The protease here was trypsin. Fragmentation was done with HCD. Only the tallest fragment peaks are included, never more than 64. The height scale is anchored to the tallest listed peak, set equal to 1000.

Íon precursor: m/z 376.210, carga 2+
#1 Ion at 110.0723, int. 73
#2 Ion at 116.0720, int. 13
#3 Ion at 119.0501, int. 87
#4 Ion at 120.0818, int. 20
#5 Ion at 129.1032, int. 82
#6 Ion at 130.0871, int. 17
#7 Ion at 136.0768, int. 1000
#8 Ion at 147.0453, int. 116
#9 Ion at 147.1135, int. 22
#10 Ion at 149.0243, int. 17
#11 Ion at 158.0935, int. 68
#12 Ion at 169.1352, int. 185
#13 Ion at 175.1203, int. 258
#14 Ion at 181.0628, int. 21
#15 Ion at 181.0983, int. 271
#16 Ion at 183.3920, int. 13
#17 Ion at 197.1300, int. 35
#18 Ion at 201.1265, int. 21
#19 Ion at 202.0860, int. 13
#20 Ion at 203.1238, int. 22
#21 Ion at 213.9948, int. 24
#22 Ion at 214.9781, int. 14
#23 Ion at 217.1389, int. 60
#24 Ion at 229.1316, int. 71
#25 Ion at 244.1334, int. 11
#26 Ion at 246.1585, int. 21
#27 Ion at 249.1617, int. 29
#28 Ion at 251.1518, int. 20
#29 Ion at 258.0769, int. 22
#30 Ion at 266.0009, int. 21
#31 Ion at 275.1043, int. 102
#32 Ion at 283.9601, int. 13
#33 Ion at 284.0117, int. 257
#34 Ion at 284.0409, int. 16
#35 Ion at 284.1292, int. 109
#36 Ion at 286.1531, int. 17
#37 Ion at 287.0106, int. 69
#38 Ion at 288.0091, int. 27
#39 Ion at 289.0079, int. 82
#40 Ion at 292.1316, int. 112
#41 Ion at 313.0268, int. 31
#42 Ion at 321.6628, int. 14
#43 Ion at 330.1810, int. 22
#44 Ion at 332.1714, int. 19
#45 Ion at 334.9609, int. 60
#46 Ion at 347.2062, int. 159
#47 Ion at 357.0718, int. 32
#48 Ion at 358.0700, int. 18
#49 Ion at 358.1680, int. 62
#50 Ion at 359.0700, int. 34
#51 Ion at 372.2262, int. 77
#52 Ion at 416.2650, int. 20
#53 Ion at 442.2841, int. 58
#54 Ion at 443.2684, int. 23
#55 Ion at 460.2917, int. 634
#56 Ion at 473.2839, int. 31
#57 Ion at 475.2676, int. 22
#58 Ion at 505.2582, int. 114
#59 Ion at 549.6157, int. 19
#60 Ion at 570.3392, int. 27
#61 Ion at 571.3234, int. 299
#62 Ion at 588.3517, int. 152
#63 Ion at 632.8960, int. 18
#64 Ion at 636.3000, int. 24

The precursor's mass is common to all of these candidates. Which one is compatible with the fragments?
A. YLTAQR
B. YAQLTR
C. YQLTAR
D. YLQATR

C; YQLTAR. Count of matched b and y ions: 3 for A, 2 for B, 6 for C and 4 for D.

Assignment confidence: 0.99
Peak annotations: [(136.0768, "imm(Y)"), (158.0935, "y1-NH3"), (175.1203, "y1"), (229.1316, "y2-NH3"), (246.1585, "y2"), (275.1043, "b2-NH3"), (292.1316, "b2"), (330.1810, "y3-NH3"), (347.2062, "y3"), (442.2841, "y4-H2O"), (443.2684, "y4-NH3"), (460.2917, "y4"), (570.3392, "y5-H2O"), (571.3234, "y5-NH3"), (588.3517, "y5")]